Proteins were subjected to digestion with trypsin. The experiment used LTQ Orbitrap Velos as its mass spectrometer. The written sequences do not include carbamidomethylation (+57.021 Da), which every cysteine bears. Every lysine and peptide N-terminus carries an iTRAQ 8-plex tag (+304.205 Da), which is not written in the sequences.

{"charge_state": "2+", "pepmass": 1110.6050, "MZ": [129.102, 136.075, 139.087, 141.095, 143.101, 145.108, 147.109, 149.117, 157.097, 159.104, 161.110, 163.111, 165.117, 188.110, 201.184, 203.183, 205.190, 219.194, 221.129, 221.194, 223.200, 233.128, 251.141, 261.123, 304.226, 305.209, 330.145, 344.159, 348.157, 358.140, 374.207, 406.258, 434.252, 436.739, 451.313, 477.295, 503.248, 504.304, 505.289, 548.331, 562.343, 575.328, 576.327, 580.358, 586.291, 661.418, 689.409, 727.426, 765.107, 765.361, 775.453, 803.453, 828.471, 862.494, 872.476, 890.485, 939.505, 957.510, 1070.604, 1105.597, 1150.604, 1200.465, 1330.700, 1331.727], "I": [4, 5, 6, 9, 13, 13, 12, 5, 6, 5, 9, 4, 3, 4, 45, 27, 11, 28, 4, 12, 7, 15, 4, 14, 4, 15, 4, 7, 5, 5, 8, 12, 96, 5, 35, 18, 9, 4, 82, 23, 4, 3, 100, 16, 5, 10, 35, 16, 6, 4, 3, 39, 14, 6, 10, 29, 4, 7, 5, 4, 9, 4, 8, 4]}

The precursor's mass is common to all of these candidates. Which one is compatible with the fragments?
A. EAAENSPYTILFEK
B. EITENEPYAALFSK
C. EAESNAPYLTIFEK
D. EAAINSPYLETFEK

D, peptide EAAINSPYLETFEK.

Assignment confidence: 99%
Peak annotations: 576.327 [b3+] | 434.252 [b1+] | 505.289 [b2+] | 803.453 [b5+] | 689.409 [b4+] | 451.313 [y1+] | 890.485 [b6+] | 548.331 [a3+] | 477.295 [a2+] | 580.358 [y2+] | 727.426 [y3+] | 305.209 [tag ion] | 233.128 [internal PY-CO] | 828.471 [y4+] | 261.123 [internal PY] | 406.258 [a1+] | 661.418 [a4+] | 872.476 [b6-H2O+] | 1150.604 [b8+] | 503.248 [internal PYLE] | 374.207 [internal PYL] | 1330.700 [y8+] | 957.510 [y5+] | 862.494 [a6+] | 136.075 [immonium Y] | 1070.604 [y6+] | 562.343 [y2-H2O+] | 939.505 [y5-H2O+] | 775.453 [a5+]